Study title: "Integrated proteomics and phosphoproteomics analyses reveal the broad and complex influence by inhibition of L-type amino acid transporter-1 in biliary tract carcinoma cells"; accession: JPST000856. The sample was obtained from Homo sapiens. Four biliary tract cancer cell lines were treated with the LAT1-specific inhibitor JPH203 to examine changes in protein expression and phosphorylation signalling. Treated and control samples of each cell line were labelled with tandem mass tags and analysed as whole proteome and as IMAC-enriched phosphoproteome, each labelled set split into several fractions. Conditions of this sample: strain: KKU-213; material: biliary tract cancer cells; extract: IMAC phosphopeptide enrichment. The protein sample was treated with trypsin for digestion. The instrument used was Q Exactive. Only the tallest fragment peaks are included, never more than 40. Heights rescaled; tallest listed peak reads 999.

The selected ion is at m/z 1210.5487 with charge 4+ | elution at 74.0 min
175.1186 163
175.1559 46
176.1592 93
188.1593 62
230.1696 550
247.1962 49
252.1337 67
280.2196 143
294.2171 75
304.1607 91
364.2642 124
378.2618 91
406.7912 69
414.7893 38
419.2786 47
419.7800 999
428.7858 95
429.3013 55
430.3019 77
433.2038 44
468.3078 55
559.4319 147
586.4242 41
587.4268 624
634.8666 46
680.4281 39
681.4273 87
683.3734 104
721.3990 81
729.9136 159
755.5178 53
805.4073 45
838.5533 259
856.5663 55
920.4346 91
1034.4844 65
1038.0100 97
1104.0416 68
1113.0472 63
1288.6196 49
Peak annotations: 175.1186 [y1 +R]; 304.1607 [y2 +E]; 433.2038 [y3 +E]; 729.9136 [y10++]; 1038.0100 [y15++]; 587.4268 [b1 +(+229.16)-K(+229.16)]; 294.2171 [b1++]; 755.5178 [b3 +PA]; 378.2618 [b3++]; 721.3990 [y10-NH3++]; 1288.6196 [y20-H3PO4++]; 838.5533 [b4-H3PO4]; 419.7800 [b4-H3PO4++]; 468.3078 [b5-H3PO4++]; 683.3734 [b9-H3PO4++]; 805.4073 [b11-H3PO4++]; 920.4346 [b13-H3PO4++]; 1034.4844 [b15-H3PO4++]; 559.4319 [a1]; 230.1696 [tag ion]
Proposed peptide: (+229.16)-K(+229.16)PAT(+79.97)PAEDDEDDDIDLFGS(+79.97)DNEEEDK(+229.16)EAAQLREER, probability 0.90
Theoretical neutral mass: 4838.1577 Da
Cleavages seen: 7 of 34
Source protein: Elongation factor 1-delta (EEF1D, P29692)
Location: 144-178
Species: Homo sapiens
Measured neutral mass: 4838.166 Da